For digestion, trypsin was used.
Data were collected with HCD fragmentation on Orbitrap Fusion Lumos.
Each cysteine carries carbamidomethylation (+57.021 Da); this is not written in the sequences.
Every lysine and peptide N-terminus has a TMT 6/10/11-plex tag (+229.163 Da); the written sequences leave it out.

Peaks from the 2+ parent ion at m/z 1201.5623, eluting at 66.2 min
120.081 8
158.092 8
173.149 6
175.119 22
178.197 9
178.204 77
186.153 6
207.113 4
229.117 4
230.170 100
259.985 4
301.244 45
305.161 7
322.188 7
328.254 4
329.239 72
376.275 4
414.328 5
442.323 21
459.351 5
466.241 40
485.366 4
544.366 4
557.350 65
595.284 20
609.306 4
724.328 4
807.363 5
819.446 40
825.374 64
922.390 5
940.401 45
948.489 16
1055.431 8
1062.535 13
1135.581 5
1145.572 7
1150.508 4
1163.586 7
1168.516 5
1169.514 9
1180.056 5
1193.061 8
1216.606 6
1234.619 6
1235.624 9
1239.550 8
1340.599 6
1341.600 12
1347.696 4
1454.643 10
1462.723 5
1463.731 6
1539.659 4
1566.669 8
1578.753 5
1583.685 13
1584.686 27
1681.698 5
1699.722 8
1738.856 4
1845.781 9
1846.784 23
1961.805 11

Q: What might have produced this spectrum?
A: VIDFDENTALDDTEEGSFR - confident

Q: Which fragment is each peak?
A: {"175.119": "y1", "322.188": "y2", "466.241": "y4", "595.284": "y5", "724.328": "y6", "825.374": "y7", "940.401": "y8", "1055.431": "y9", "1168.516": "y10", "1239.550": "y11", "1340.599": "y12", "1454.643": "y13", "1583.685": "y14", "1845.781": "y16", "329.239": "b1", "442.323": "b2", "557.350": "b3", "819.446": "b5", "948.489": "b6", "1062.535": "b7", "1163.586": "b8", "1234.619": "b9", "1347.696": "b10", "1462.723": "b11", "158.092": "y1-NH3", "305.161": "y2-NH3", "807.363": "y7-H2O", "922.390": "y8-H2O", "1150.508": "y10-H2O", "1566.669": "y14-NH3", "1681.698": "y15-NH3", "1145.572": "b8-H2O", "1216.606": "b9-H2O", "301.244": "a1", "414.328": "a2", "1135.581": "a8", "1193.061": "precursor-NH3(2+)", "229.117": "internal-ID", "120.081": "F immonium", "230.170": "cleaved tag", "1463.731": "b11 13C"}

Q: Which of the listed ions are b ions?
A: b1, b2, b3, b5, b6, b7, b8, b9, b10 and b11.